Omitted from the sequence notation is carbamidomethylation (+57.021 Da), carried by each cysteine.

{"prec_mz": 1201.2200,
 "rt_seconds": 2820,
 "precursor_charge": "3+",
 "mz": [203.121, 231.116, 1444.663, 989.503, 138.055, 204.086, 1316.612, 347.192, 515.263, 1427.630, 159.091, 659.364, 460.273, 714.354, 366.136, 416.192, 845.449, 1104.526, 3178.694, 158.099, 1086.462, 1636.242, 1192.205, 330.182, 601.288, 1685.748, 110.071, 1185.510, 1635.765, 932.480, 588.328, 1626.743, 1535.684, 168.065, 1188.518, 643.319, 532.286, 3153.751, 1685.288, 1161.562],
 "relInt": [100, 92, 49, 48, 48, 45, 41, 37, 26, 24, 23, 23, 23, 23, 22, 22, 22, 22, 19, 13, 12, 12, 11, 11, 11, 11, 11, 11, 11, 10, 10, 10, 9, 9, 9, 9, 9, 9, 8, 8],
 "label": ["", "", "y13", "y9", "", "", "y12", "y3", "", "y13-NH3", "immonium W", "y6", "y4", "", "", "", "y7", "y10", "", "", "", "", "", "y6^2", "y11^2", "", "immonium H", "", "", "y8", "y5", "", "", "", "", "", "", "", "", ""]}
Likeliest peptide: (+42.01)-VVGGAQAGDAGTYHCTAAEWIQDPDGSWAQIAEK (90%)
Mods: acetylation on the N-terminus
Monoisotopic mass: 3600.6216 Da
Precursor mass error: +4.6 ppm
Cleavages seen: 11 of 33
Residues whose order the peaks leave open: V1-I21, A32-K34

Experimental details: Source species: Homo sapiens. Frag. method: HCD.